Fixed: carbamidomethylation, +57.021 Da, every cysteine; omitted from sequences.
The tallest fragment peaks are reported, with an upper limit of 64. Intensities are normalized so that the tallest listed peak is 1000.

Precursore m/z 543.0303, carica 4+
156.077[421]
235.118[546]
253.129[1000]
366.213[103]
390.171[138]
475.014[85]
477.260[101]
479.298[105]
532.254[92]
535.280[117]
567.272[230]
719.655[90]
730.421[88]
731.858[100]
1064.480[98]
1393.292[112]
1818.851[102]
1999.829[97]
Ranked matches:
1. M[Oxidation]EIVDHALHALTDEVIIPH: highly likely
Formula: C96H153N25O30S
Source protein: Catenin delta-1 (CTNND1, O60716)
Residues: 487-505
Organism: Homo sapiens
Neutral mass: 2168.092 Da
Matched peaks: 156.077: y1, 235.118: y2-H2O, 253.129: y2, 366.213: y3, 390.171: b3, 479.298: y4, 567.272: b10++, 731.858: b13++

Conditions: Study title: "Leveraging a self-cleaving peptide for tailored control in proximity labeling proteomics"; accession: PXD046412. The sample under study is from Homo sapiens. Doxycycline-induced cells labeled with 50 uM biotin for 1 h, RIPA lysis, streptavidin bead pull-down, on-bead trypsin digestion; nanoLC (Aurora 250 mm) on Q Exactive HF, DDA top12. Recorded for this sample: material: cells; extract: streptavidin pull-down of biotinylated proteins. Digestion was done with trypsin. Analysis was carried out on Q Exactive HF. The software merged each recognised isotope cluster into one peak at charge 1.